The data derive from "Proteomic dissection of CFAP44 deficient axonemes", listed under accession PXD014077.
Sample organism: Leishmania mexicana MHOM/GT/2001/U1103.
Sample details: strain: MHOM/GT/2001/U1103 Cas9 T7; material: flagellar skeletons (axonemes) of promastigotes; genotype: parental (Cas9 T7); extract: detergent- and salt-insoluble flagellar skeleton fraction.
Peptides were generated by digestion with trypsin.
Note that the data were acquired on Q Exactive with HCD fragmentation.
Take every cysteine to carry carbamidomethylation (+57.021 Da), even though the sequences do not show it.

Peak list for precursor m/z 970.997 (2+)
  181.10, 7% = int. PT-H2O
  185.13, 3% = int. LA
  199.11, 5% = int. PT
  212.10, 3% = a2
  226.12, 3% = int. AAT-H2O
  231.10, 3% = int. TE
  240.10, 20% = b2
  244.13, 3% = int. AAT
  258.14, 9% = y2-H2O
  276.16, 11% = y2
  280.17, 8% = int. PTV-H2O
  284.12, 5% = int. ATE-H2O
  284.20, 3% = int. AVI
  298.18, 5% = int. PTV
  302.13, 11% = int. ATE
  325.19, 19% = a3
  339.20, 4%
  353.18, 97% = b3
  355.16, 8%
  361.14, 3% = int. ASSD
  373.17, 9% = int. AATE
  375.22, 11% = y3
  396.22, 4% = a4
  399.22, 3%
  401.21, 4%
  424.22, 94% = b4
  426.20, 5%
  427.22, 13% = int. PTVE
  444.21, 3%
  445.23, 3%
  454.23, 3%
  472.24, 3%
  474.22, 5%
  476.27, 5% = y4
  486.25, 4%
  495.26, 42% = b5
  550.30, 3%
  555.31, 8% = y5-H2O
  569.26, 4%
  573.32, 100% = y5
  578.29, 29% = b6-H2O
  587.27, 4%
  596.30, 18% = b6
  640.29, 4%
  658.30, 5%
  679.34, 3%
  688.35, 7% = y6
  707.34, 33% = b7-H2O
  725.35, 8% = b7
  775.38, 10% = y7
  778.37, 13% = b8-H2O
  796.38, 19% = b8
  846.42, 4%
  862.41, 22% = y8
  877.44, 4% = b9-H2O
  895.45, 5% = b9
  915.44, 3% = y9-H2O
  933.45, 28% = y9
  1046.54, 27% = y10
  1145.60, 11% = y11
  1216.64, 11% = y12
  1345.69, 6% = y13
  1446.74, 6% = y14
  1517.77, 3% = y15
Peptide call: [Gln->pyro-Glu]-QQLAATEAVIASSDPTVEK 99%
PTMs: cyclisation to pyroglutamate on the N-terminus | Molecular formula: C83H137N21O32 | Calculated mass: 1939.9739 Da | Explained intensity: 92% | Bond coverage: 16 of 18 | Organism: Leishmania mexicana | Measured neutral mass: 1939.979 Da | Order taken from the database: Q1-Q2, E18-K19